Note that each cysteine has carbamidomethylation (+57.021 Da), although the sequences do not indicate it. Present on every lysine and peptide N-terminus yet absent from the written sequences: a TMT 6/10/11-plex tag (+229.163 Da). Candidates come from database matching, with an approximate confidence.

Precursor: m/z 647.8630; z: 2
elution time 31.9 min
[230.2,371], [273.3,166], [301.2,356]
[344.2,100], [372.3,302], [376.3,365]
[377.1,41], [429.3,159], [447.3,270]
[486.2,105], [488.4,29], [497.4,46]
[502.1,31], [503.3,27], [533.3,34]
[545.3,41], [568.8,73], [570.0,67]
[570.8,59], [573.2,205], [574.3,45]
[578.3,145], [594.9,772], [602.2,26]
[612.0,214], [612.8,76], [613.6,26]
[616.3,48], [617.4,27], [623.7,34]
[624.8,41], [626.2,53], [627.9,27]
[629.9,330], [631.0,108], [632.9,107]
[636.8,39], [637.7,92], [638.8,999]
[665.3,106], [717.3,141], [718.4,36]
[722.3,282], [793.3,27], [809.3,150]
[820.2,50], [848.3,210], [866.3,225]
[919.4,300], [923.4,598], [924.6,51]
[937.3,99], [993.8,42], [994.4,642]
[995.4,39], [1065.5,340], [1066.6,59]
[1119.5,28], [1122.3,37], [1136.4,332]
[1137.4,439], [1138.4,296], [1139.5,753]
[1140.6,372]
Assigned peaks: y1 at 376.3; y2 at 447.3; y3 at 578.3; y4 at 665.3; y5 at 722.3; y6 at 809.3; y7 at 866.3; y8 at 923.4; y9 at 994.4; b1 at 301.2; b2 at 372.3; b4 at 486.2; b5 at 573.2; b7 at 717.3; b8 at 848.3; b9 at 919.4; a2 at 344.2; a5 at 545.3; b3 or y2-H2O at 429.3; p-H2O++ at 638.8; b5 M+1 at 574.3; b7 M+1 at 718.4; y8 M+1 at 924.6; y9 M+1 at 995.4
Leading candidate: AAGGSGSMAK (prob. 99%)
Modified residues: only the fixed ones
Calculated mass: 1293.7117 Da
Explained intensity: 50%
Protein match: Neuron navigator 1 (Nav1, Q8CH77)
Location: 52-61
Neutral mass: 1293.711 Da
Order not shown by the fragments: none

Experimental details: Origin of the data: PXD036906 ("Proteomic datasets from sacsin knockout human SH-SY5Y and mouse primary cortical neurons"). Biological source: Mus musculus. The protein sample was treated with trypsin for digestion. The technique used to fragment the peptides was CID. Fragment masses are of low resolution, good to about 0.5 m/z.